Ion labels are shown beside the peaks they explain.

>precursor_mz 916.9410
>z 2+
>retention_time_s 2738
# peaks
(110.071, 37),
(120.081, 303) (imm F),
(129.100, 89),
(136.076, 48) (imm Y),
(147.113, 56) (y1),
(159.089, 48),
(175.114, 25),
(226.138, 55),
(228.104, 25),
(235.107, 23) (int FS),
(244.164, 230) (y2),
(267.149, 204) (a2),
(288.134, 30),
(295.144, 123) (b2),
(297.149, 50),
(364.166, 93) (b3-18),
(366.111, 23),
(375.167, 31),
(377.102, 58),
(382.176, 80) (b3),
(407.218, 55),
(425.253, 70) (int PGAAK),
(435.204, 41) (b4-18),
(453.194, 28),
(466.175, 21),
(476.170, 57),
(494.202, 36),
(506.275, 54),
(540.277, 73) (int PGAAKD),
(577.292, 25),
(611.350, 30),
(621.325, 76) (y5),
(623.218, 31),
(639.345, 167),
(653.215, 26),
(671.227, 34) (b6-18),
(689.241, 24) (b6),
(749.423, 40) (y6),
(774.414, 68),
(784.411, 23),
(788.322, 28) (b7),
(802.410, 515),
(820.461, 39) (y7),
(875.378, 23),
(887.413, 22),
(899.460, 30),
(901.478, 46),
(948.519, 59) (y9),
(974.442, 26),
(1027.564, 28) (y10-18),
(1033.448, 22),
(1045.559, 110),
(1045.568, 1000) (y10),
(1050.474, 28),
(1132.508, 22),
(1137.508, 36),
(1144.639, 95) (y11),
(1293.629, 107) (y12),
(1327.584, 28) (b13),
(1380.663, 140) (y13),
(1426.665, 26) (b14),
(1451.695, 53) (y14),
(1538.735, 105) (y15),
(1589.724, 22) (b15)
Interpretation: FFSASC[Methylthio]VPGAAKDVYPK
Certainty: 99%
Molecular formula: C84H125N19O23S2
Error: +2.0 ppm
Bonds covered: 14 of 16
Observed mass: 1831.867 Da
Order not shown by the fragments: G9-A10

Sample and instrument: Sample origin: Acipenser baerii. Seminal plasma by double centrifugation, 3 kDa concentration; TCEP reduction, MMTS alkylation, trypsin digestion, HLB desalting; Evosep One with C18 column, Orbitrap Exploris 480 DDA HCD, four MS1 ranges (350-600, 600-800, 800-1400, 350-1400 m/z). Sample details: material: seminal plasma; treatment: LH-RH injection. Digestion protease: trypsin. MS/MS acquired on Orbitrap Exploris 480.